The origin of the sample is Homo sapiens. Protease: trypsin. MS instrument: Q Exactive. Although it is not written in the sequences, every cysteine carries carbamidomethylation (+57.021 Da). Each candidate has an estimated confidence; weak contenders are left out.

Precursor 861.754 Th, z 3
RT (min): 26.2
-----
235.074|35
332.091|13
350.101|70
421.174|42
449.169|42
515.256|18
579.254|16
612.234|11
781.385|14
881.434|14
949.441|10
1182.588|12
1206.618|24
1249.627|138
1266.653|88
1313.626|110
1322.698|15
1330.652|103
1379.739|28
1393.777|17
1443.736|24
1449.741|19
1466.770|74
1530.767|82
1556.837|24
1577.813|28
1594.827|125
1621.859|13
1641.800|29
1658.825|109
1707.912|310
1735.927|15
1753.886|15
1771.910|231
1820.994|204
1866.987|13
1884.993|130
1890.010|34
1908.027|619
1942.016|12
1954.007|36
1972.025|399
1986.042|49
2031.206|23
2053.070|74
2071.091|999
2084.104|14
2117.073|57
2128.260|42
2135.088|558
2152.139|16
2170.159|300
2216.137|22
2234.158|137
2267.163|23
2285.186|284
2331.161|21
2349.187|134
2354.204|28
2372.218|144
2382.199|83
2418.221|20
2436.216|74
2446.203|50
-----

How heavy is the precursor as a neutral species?
2582.240 Da, the result of (m/z minus 1.00728) times 3.

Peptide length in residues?
21 residues.

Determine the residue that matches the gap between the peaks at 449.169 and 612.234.
Gap 163.065: tyrosine (Y), residue mass 163.063.

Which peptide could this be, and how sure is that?
M[Oxidation]SDVYSILQSIPQRQIEEM[Oxidation]QR
Confidence: 99%

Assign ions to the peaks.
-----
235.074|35 b2
332.091|13 b3-H2O
350.101|70 b3
421.174|42 a4
449.169|42 b4
515.256|18 y4-CH4SO
579.254|16 y4
612.234|11 b5
781.385|14 ?
881.434|14 ?
949.441|10 y7
1182.588|12 ?
1206.618|24 ?
1249.627|138 ?
1266.653|88 y10-CH4SO
1313.626|110 y10-NH3
1322.698|15 ?
1330.652|103 y10
1379.739|28 y11-CH4SO
1393.777|17 ?
1443.736|24 y11
1449.741|19 ?
1466.770|74 y12-CH4SO
1530.767|82 y12
1556.837|24 ?
1577.813|28 ?
1594.827|125 y13-CH4SO
1621.859|13 ?
1641.800|29 y13-NH3
1658.825|109 y13
1707.912|310 y14-CH4SO
1735.927|15 ?
1753.886|15 y14-H2O
1771.910|231 y14
1820.994|204 y15-CH4SO
1866.987|13 y15-H2O
1884.993|130 y15
1890.010|34 ?
1908.027|619 y16-CH4SO
1942.016|12 ?
1954.007|36 y16-H2O
1972.025|399 y16
1986.042|49 ?
2031.206|23 ?
2053.070|74 ?
2071.091|999 y17-CH4SO
2084.104|14 ?
2117.073|57 y17-H2O
2128.260|42 ?
2135.088|558 y17
2152.139|16 ?
2170.159|300 y18-CH4SO
2216.137|22 y18-H2O
2234.158|137 y18
2267.163|23 ?
2285.186|284 y19-CH4SO
2331.161|21 y19-H2O
2349.187|134 y19
2354.204|28 ?
2372.218|144 y20-CH4SO
2382.199|83 ?
2418.221|20 y20-H2O
2436.216|74 y20
2446.203|50 ?
-----